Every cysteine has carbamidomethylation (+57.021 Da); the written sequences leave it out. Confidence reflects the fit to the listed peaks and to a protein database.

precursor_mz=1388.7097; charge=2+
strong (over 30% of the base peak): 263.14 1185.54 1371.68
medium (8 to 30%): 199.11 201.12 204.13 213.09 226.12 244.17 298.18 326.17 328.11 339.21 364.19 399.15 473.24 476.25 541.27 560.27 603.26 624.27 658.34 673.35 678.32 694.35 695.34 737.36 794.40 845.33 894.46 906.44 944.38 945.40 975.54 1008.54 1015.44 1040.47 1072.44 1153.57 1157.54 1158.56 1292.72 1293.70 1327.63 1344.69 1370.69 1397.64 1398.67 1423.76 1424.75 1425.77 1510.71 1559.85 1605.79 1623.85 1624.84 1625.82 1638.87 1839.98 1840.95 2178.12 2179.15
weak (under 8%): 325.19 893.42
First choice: VTPDDAPQISDTIMTALLTVFASNAGK
P(correct): 0.90
Elemental formula: C121H198N30O42S; Cleavages seen: 10 of 26; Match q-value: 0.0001; Neutral mass: 2775.405 Da; Order taken from the database: V1-T2, D4-A6, P7-I9, S10-I13, T15-L18, T19-V20, F21-A22, S23-A25, G26-K27
Annotation: b2 (201.12), y2 (204.13), b3 (298.18), y5 (476.25), y7 (694.35), y9 (894.46), y13 (1292.72), y14 (1423.76), y14+i (1424.75), y18 (1839.98), y21 (2178.12)

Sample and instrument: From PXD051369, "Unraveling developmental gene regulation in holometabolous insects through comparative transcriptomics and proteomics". Derived from Bombyx mori. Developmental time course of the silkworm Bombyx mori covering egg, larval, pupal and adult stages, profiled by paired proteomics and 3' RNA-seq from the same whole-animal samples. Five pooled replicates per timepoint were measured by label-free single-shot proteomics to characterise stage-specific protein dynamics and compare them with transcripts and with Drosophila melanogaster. The sample was digested using trypsin. Measured on Orbitrap Exploris 480 (HCD).